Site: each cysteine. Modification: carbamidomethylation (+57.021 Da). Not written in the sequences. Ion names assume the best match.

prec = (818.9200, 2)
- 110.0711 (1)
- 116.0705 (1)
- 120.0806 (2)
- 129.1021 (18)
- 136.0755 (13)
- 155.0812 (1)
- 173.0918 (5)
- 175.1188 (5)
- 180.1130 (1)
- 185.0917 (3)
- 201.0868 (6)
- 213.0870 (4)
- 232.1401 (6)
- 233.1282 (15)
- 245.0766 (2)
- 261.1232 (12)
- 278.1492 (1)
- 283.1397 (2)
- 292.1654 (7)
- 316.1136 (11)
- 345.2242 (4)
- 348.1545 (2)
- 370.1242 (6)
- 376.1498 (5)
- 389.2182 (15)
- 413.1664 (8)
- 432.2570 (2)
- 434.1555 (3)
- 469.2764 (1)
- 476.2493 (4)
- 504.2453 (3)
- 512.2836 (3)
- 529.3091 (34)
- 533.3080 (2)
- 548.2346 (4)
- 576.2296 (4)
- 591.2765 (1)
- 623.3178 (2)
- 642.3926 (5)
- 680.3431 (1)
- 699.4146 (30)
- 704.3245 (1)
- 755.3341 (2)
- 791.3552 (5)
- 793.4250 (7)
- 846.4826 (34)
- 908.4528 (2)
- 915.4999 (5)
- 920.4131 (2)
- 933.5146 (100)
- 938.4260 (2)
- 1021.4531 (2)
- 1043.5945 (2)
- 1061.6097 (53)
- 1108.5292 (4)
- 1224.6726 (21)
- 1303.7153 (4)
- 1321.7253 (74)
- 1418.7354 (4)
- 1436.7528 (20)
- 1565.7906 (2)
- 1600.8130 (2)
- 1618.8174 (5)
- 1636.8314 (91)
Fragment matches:
933.51 y9
1636.83 parent
1321.73 y12
1061.61 y10
846.48 y8
529.31 y5
699.41 y7
1224.67 y11
1436.75 y13
389.22 int. PYK
233.13 int. PY-CO
136.08 immonium Y
261.12 int. PY
316.11 b3
413.17 b4
292.17 int. YK
201.09 b2
232.14 y2
642.39 y6
791.36 b7
175.12 y1
915.50 y9-H2O
376.15 int. DPY
173.09 a2
1108.53 b10
576.23 b5
1303.72 y12-H2O
213.09 int. DP
476.25 int. PYKS
548.23 a5
1418.74 y13-H2O
345.22 y3
512.28 y5-NH3
504.25 int. DPYK
185.09 int. PS
1565.79 y14
938.43 b8
245.08 int. ED
1043.59 y10-H2O
432.26 y4
623.32 int. PYKSF
920.41 b8-H2O
120.08 immonium F
704.32 b6
680.34 int. PYKSFG
Likeliest peptide: AEDPYKSFGLPSIGR
Probability: 0.99
Elemental formula: C74H113N19O23
Matched intensity: 91%
Protein's organism: Homo sapiens
Cleavage: one end was not made by the enzyme

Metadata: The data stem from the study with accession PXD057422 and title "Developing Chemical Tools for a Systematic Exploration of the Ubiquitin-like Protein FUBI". The sample comes from Homo sapiens. Conditions of this sample: strain: HEK293T; material: cell lysate pulldown; extract: neutravidin affinity pulldown. The sample was digested using trypsin. Instrument = Orbitrap Exploris 480. Note that fragments of known charge are reported as if singly charged.